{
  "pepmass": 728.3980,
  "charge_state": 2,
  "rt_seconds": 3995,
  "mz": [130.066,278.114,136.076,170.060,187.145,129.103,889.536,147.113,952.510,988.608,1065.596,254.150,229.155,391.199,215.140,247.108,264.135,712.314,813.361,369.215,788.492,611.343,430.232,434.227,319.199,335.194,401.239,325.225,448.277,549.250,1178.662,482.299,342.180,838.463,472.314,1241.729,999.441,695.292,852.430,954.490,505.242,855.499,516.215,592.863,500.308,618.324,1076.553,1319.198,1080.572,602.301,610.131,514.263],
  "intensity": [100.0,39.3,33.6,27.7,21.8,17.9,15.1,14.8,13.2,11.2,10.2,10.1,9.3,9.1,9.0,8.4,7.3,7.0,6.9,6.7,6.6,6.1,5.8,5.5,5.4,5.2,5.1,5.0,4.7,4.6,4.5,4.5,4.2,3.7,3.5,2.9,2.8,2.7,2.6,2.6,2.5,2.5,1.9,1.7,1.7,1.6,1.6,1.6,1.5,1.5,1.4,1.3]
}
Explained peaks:
m/z 147.11: y(1) +K
m/z 335.19: y(3) +TS
m/z 448.28: y(4) +L
m/z 611.34: y(5) +Y
m/z 838.46: y(7) +NI
m/z 952.51: y(8) +N
m/z 1065.60: y(9) +I
m/z 278.11: b(2) +YN
m/z 391.20: b(3) +I
m/z 618.32: b(5) +IN
m/z 129.10: y(1)-H2O
m/z 342.18: internal INN
m/z 505.24: internal NNIY
m/z 136.08: immonium Y
Peptide matches:
1. YNIINNIYLTSK (confidence 99%)
Chemical formula: C67H106N16O20
Theoretical neutral mass: 1454.7769 Da
Mass error: +3.1 ppm
Share of listed intensity explained: 34%
Bonds covered: 8 of 11
Order not fixed by the main ion series: Y1-N2, N6-I7, T10-S11

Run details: The sample was taken from Plasmodium falciparum 3D7. Proteins were subjected to digestion with trypsin. Instrument and fragmentation method: Q Exactive HF-X, HCD.